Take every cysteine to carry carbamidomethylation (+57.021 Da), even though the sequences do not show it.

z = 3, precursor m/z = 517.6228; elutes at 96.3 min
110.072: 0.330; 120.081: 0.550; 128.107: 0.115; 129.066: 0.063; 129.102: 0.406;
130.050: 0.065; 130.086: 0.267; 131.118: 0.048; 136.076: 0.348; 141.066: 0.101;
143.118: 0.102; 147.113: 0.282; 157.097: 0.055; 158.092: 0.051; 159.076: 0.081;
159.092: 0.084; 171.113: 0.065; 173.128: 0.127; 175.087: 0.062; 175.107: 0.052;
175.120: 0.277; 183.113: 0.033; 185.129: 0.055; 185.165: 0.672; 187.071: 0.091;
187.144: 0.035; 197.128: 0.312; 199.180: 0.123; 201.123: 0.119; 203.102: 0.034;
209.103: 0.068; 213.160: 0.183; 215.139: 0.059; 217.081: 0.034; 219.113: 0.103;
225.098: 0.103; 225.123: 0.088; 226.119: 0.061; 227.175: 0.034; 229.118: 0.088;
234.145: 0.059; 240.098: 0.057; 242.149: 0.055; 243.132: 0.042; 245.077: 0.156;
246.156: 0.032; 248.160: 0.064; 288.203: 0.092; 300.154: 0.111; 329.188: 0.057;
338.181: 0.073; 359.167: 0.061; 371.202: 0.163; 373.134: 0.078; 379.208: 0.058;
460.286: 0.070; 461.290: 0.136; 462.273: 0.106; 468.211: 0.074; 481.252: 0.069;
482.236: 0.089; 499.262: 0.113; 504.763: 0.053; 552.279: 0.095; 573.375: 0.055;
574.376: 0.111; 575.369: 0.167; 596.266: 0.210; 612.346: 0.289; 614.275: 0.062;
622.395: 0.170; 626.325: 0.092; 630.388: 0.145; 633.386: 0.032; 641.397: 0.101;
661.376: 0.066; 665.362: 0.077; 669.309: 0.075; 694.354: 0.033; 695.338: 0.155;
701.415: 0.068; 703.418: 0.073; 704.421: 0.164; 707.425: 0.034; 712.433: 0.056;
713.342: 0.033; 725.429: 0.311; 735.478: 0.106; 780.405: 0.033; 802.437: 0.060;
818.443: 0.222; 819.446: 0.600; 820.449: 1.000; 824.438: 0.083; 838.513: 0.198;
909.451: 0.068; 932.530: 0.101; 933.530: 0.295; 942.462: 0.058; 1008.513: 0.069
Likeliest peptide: QLDEQVLLLQHSK - high, 99%
Modifications: none
Chemical formula: C68H115N19O22
Intensity explained: 26%
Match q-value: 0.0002
Protein match: PALM2-AKAP2 fusion protein (Pakap, O54931)
Measured neutral mass: 1549.847 Da
Identified fragments: 147.113 y1 | 234.145 y2 | 371.202 y3 | 499.262 y4 | 612.346 y5 | 725.429 y6 | 838.513 y7 | 242.149 b2 | 614.275 b5 | 713.342 b6 | 129.102 y1-18 | 130.086 y1-17 | 481.252 y4-18 | 482.236 y4-17 | 707.425 y6-18 | 460.286 y8-18^2 | 225.123 b2-17 | 468.211 b4-18 | 596.266 b5-18 | 695.338 b6-18 | 373.134 int(DEQ) | 379.208 int(LQH) | 110.072 imm(H)

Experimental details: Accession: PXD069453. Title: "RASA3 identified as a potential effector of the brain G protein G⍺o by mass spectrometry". The sample was obtained from Mus musculus. Conditions of this sample: material: whole brain lysate immunoprecipitate; treatment: anti-Gαo IP, GDP; dose: 100 µM nucleotide; extract: gel plug in-gel tryptic digest. Protein cleavage by trypsin. How were the spectra acquired? On Q Exactive Plus, using HCD.